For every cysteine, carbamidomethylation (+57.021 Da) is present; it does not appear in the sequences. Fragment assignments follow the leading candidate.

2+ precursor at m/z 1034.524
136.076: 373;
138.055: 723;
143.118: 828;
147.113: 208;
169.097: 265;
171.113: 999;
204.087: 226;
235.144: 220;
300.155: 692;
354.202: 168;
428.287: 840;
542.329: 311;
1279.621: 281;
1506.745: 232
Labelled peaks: 147.113 (y1) | 428.287 (y4) | 542.329 (y5) | 1279.621 (y13) | 1506.745 (y16) | 171.113 (b2) | 300.155 (b3) | 143.118 (a2) | 169.097 (PA internal) | 136.076 (Imm-Y)
Candidate sequences:
  GLEYVGGIASSGSANYNPALK | fairly high, 90%
Share of listed intensity explained: 79%; Backbone bonds with an ion: 7 of 20; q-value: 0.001; Species: Equus caballus; Order taken from the database: G1-L2, Y4-V5, G6-I8, A9-Y16, P18-L20

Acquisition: Species sampled: Equus caballus. Experimental condition: material: synovial fluid; health: osteoarthritis; extract: ProteoMiner low-abundance protein enrichment, on-bead tryptic digest. Proteolytic enzyme: trypsin. Source instrument: Q Exactive.